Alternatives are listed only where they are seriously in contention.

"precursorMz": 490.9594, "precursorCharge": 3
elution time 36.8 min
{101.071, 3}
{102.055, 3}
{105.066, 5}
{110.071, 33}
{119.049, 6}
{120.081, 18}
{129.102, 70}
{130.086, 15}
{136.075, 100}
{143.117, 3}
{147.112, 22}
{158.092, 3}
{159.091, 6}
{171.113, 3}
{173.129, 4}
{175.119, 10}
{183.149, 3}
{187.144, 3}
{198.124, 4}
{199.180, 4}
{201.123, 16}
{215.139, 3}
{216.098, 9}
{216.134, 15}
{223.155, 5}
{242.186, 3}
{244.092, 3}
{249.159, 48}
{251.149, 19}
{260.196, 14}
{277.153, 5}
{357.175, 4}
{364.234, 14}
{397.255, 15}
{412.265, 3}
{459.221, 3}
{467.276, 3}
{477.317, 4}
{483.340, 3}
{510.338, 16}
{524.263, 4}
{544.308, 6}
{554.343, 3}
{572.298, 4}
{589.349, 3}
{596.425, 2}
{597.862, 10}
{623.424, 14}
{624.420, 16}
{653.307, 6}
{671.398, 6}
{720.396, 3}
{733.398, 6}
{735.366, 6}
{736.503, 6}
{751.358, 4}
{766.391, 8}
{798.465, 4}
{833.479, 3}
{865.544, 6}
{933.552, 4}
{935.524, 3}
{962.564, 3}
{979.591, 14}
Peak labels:
- 147.112: y1+
- 260.196: y2+
- 397.255: y3+
- 510.338: y4+
- 623.424: y5+
- 736.503: y6+
- 865.544: y7+
- 979.591: y8+
- 554.343: y9++
- 597.862: y10++
- 277.153: b2+
- 735.366: b6+
- 129.102: y1-H2O+
- 130.086: y1-NH3+
- 242.186: y2-H2O+
- 962.564: y8-NH3+
- 589.349: y10-NH3++
- 249.159: a2+
- 173.129: internal IS-CO
- 198.124: internal SK-H2O
- 201.123: internal IS
- 216.098: internal NE-CO
- 216.134: internal SK
- 223.155: internal LH-CO
- 244.092: internal NE
- 251.149: internal LH
- 357.175: internal NEL
- 364.234: internal LLH
- 459.221: internal SKNE
- 477.317: internal LLLH
- 102.055: E immonium
- 110.071: H immonium
- 136.075: Y immonium
Shortlist:
  YISKNELLLHLK | 99%
Molecular formula: C69H115N17O18
Monoisotopic mass: 1469.8606 Da
Precursor mass error: -2.9 ppm
Share of listed intensity explained: 76%
Bonds covered: 10 of 11
Stretches of unproven order: Y1-I2

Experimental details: The sample was sourced from Homo sapiens. Experimental condition: treatment: untreated. Digestion of the proteins employed trypsin. Instrument used: Orbitrap Exploris 240. Fragmentation used: HCD.